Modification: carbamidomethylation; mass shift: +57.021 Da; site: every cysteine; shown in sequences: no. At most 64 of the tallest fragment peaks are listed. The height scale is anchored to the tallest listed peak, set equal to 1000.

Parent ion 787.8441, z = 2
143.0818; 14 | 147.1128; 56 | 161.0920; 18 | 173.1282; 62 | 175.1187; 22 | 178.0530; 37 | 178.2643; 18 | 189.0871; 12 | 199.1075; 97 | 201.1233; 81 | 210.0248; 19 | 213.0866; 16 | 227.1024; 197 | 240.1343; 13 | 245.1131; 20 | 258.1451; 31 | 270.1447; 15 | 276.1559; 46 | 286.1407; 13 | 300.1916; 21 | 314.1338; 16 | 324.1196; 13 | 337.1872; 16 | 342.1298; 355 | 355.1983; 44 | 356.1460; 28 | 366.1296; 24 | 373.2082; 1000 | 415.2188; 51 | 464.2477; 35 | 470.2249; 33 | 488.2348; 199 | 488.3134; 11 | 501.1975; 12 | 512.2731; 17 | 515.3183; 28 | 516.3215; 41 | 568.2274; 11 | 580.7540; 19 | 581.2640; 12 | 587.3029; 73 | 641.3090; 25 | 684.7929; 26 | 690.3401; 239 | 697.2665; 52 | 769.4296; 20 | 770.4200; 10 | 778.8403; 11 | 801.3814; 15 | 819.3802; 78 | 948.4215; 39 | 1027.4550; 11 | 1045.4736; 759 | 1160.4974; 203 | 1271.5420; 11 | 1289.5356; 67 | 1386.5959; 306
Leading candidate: STPEDPEEPESTTR (confident)
Mods: none
Formula: C63H99N17O30
Calculated monoisotopic mass: 1573.6744 Da
Error: -0.5 ppm
Intensity explained: 57%
Observed mass: 1573.674 Da
Labelled peaks:
| m/z | ion |
|---|---|
| 175.1187 | y(1) |
| 464.2477 | y(4) |
| 690.3401 | y(6) |
| 819.3802 | y(7) |
| 948.4215 | y(8) |
| 1045.4736 | y(9) |
| 1160.4974 | y(10) |
| 580.7540 | y(10)++ |
| 1289.5356 | y(11) |
| 1386.5959 | y(12) |
| 189.0871 | b(2) |
| 286.1407 | b(3) |
| 801.3814 | y(7)-H2O |
| 1027.4550 | y(9)-H2O |
| 1271.5420 | y(11)-H2O |
| 684.7929 | y(12)-H2O++ |
| 161.0920 | a(2) |
| 258.1451 | a(3) |
| 778.8403 | precursor-H2O++ |
| 199.1075 | int TP |
| 213.0866 | int DP |
| 227.1024 | int PE |
| 314.1338 | int PES |
| 324.1196 | int PED-H2O |
| 342.1298 | int PED |
| 356.1460 | int PEE |
| 697.2665 | int PEDPEE |

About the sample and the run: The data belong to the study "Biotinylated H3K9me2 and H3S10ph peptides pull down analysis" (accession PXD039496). Derived from Mus musculus. Sample details: strain: EGFP-SSC cell line; material: spermatogonial stem cell lysate; treatment: H3S10ph peptide bait; time: 48 h differentiation co-culture; extract: biotin-streptavidin peptide pull-down, on-bead digest. The sample was digested using trypsin. What were the spectra measured on? Orbitrap Fusion Lumos. Where isotope peaks gave a fragment's charge, it was converted to its singly charged m/z.